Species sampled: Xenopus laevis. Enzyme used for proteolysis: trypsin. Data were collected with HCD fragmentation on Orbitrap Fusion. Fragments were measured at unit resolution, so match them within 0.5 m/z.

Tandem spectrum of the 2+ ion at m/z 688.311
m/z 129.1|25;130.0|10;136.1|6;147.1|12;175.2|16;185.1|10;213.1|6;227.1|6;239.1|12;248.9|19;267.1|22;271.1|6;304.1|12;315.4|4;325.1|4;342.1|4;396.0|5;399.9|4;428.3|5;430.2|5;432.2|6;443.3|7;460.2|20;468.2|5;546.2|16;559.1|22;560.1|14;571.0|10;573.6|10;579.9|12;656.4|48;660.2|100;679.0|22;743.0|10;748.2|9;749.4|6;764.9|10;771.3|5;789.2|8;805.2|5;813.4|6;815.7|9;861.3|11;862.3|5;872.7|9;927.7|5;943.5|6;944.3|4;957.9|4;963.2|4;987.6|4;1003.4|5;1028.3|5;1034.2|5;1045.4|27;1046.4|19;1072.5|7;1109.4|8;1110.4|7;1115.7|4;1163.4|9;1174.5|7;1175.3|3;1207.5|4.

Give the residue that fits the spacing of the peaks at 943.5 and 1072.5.
It works out to 129.0, which fits glutamate (E) (residue mass 129.0).

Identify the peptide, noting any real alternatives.
HETM[+15.9949]ISDLEER (almost certain)

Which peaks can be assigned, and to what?
175.2 → y1 +R
304.1 → y2 +E
546.2 → y4 +LE
748.2 → y6 +SD
861.3 → y7 +I
1109.4 → y9 +TM[+15.9949]
267.1 → b2 +HE
943.5 → b8
1072.5 → b9 +E
239.1 → a2
862.3 → y7 13C
1110.4 → y9 13C

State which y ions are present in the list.
y1, y2, y4, y6, y7 and y9.